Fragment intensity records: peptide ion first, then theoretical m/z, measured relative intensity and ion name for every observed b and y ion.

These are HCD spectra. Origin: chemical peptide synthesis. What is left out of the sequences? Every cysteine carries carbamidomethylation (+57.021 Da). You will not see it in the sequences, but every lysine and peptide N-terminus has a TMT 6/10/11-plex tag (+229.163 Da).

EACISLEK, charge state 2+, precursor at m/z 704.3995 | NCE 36
705.434=100 (y4)
590.281=88 (b3)
376.276=87 (y1)
359.213=85 (b1)
1049.586=63 (y7)
703.365=53 (b4)
790.397=51 (b5)
1032.523=47 (b7)
430.250=41 (b2)
818.518=40 (y5)
505.318=37 (y2)
978.549=37 (y6)
903.481=31 (b6)
618.402=25 (y3)

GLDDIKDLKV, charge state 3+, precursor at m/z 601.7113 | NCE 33
587.402=100 (y6^2+)
630.330=61 (b4)
608.353=42 (b7^2+)
644.916=28 (y7^2+)
515.303=27 (b3)
550.839=8 (b6^2+)
703.455=8 (y4)
475.344=6 (y2)
400.276=5 (b2)
530.860=5 (y5^2+)
664.895=5 (b8^2+)
702.429=5 (y8^2+)
287.192=3 (b1)
743.414=2 (b5)

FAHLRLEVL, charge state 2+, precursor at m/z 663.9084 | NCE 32
548.827=100 (b7^2+)
598.361=53 (b8^2+)
377.239=27 (b1)
427.764=25 (b5^2+)
475.793=24 (y8^2+)
950.578=21 (y8)
448.276=16 (b2)
585.335=13 (b3)
879.541=13 (y7)
742.482=10 (y6)
231.170=9 (y2)
629.398=7 (y5)
698.419=7 (b4)
484.306=6 (b6^2+)

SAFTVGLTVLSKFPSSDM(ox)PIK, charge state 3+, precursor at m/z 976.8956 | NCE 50
388.239=100 (b2)
535.308=98 (b3)
317.202=97 (b1)
636.355=95 (b4)
792.445=81 (b6)
376.276=77 (y1)
586.413=40 (y3)
735.424=36 (b5)
905.529=30 (b7)
1006.577=19 (b8)
489.360=9 (y2)
1105.646=6 (b9)
1218.729=2 (b10)
1305.762=2 (b11)
560.299=1 (y8^2+)

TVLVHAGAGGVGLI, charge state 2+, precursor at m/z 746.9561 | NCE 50
543.370=100 (b3)
642.439=86 (b4)
430.286=54 (b2)
331.218=24 (b1)
454.282=21 (b7^2+)
489.800=3 (b8^2+)
518.311=3 (b9^2+)
132.102=2 (y1)
546.822=2 (b10^2+)
779.498=2 (b5)
245.186=1 (y2)

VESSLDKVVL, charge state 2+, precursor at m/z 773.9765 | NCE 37
658.895=100 (b8^2+)
609.361=87 (b7^2+)
860.456=80 (b6)
708.429=70 (b9^2+)
687.497=63 (y4)
329.239=48 (b1)
609.861=46 (y9^2+)
458.281=41 (b2)
1218.714=19 (y9)
632.345=17 (b4)
1089.672=15 (y8)
545.313=14 (b3)
745.429=14 (b5)
802.524=13 (y5)
231.170=11 (y2)
1002.640=7 (y7)
330.239=6 (y3)
915.608=4 (y6)

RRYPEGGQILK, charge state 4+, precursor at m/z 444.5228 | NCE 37
376.276=100 (y1)
587.320=73 (b8^2+)
489.360=58 (y2)
523.291=29 (b7^2+)
391.882=10 (b8^3+)
466.269=6 (b5^2+)
602.444=4 (y3)
643.862=4 (b9^2+)
349.196=3 (b7^3+)
494.780=3 (b6^2+)
245.184=1 (y2^2+)
311.182=1 (b5^3+)

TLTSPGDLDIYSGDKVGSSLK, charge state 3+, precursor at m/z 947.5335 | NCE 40
331.218=100 (b1)
545.350=74 (b3)
632.382=73 (b4)
444.302=69 (b2)
1129.594=61 (b9)
376.276=58 (y1)
720.445=58 (y5)
588.889=54 (y7^2+)
901.483=54 (b7)
819.514=30 (y6)
856.503=21 (y12^2+)
489.360=16 (y2)
576.392=16 (y3)
1176.772=16 (y7)
1435.852=16 (y10)
970.559=15 (y14^2+)
663.424=13 (y4)
1105.109=12 (y17^2+)
1598.915=12 (y11)
718.430=11 (y10^2+)
799.961=9 (y11^2+)
1014.567=9 (b8)
1664.822=9 (b14)
1242.678=8 (b10)
674.914=6 (y9^2+)
786.456=6 (b6)
1148.625=6 (y18^2+)
1405.741=5 (b11)
1712.000=5 (y12)
1061.078=4 (b16^2+)

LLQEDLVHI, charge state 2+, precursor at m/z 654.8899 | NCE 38
828.466=100 (b5)
269.161=92 (y2)
941.551=62 (b6)
1040.619=38 (b7)
456.338=17 (b2)
584.397=15 (b3)
343.254=14 (b1)
713.440=9 (b4)
368.229=5 (y3)
589.343=5 (b8^2+)
481.313=2 (y4)

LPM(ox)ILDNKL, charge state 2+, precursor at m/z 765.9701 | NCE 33
343.254=100 (b1)
603.403=24 (y3)
594.847=15 (y8^2+)
1188.686=14 (y8)
718.430=8 (y4)
700.427=6 (b4)
831.514=6 (y5)
928.538=5 (b6)
489.360=3 (y2)
944.598=3 (y6)
587.342=2 (b3)
813.511=2 (b5)
440.307=1 (b2)

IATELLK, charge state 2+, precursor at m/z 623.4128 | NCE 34
343.254=100 (b1)
376.276=72 (y1)
903.571=59 (y6)
414.291=52 (b2)
644.382=46 (b4)
489.360=34 (y2)
602.444=34 (y3)
832.534=29 (y5)
757.466=28 (b5)
515.339=24 (b3)
870.550=20 (b6)
731.486=18 (y4)

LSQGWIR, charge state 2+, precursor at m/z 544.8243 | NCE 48
175.119=100 (y1)
615.366=73 (b4)
343.254=45 (b1)
558.345=45 (b3)
430.286=43 (b2)
746.394=12 (y6)
288.203=11 (y2)
474.282=5 (y3)
659.362=5 (y5)
801.446=3 (b5)

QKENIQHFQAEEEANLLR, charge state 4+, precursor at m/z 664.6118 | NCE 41
600.361=100 (b6^2+)
479.790=62 (b4^2+)
536.332=42 (b5^2+)
586.367=41 (y5)
120.081=30 (immonium F)
175.119=16 (y1)
668.891=16 (b7^2+)
1044.532=14 (y9)
446.263=11 (b7^3+)
844.452=10 (y7)
422.768=9 (b3^2+)
537.972=9 (b9^3+)
715.410=9 (y6)
973.495=9 (y8)
358.247=6 (b2^2+)
1172.591=6 (y10)
515.330=5 (y4)
495.286=4 (b8^3+)
288.203=3 (y2)
401.287=3 (y3)
561.651=3 (b10^3+)
604.665=3 (b11^3+)
1199.715=3 (b6)
1319.659=3 (y11)
647.679=2 (b12^3+)
742.425=2 (b8^2+)
958.572=2 (b4)
1071.656=2 (b5)
806.454=1 (b9^2+)